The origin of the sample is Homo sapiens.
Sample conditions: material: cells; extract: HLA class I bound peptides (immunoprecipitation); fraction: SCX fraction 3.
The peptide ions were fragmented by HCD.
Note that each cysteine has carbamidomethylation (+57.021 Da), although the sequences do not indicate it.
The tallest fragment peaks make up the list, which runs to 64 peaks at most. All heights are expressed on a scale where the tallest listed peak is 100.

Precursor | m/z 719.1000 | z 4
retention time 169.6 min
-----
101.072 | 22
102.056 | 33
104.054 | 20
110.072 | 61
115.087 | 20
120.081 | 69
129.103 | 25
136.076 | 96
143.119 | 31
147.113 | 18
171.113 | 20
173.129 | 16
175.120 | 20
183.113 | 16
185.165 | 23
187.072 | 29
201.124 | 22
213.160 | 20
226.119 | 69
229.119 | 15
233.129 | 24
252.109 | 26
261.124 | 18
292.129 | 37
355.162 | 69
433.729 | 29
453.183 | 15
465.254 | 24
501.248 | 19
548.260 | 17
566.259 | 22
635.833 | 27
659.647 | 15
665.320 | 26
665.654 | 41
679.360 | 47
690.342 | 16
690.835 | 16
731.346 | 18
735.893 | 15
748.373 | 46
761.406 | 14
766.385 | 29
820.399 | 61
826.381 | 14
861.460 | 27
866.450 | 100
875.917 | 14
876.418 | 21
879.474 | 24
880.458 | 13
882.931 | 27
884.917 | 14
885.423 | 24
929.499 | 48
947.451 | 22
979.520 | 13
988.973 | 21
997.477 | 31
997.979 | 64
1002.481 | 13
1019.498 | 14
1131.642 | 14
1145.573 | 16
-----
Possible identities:
- NHNSLLSLPQ(deam)EPYSFSEPAQQAMRK (65%)
- NHNSLLSLPQEPYSFSEPAQQAMRK as its M+1 isotope (35%)
From protein: Lysosomal alpha-glucosidase (GAA, P10253) | Location: 673-697 | Measured neutral mass: 2872.371 Da
Peak annotations (first sequence):
- 101.072: immonium Q
- 102.056: immonium E
- 104.054: immonium M
- 110.072: immonium H
- 120.081: immonium F
- 129.103: y1-H2O
- 136.076: immonium Y
- 147.113: y1
- 173.129: internal SL-CO
- 183.113: internal SL-H2O
- 201.124: internal SL
- 233.129: internal PY-CO
- 252.109: b2
- 261.124: internal PY
- 453.183: b4
- 465.254: y8^2
- 548.260: b5-H2O
- 665.654: y17^3
- 679.360: b6
- 690.342: y12^2
- 748.373: b7-H2O
- 761.406: y6
- 766.385: b7
- 820.399: y14^2
- 861.460: b8-H2O
- 875.917: y15-H2O^2
- 876.418: y15-NH3^2
- 879.474: b8
- 884.917: y15^2
- 885.423: y15^2 isotope
- 929.499: y8
- 988.973: y17-H2O^2
- 997.979: y17^2
- 1145.573: y10